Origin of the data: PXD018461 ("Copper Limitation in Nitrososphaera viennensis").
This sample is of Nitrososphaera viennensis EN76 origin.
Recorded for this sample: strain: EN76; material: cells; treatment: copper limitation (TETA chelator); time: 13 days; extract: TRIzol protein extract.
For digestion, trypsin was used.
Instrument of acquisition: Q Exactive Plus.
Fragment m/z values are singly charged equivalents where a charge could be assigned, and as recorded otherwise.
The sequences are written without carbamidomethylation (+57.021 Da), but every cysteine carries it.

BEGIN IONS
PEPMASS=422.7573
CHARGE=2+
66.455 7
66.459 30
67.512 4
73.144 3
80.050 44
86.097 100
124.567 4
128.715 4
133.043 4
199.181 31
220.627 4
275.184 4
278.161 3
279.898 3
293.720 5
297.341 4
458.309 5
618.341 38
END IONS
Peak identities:
* 86.097 = imm. L/I
* 133.043 = imm. C(cam)
* 199.181 = a2
* 458.309 = y4
* 618.341 = y5
Top hit: IICILGR (confidence 90%)
Mods: only the fixed ones
Elemental formula: C37H69N11O9S
Mass error: +0.0 ppm
Share of listed intensity explained: 60%
Source protein: Type-4 uracil-DNA glycosylase (NVIE_002390, A0A060HGH5)
Location: 126-132
Taxon: Nitrososphaera viennensis
Residues the ladder does not order: I4-R7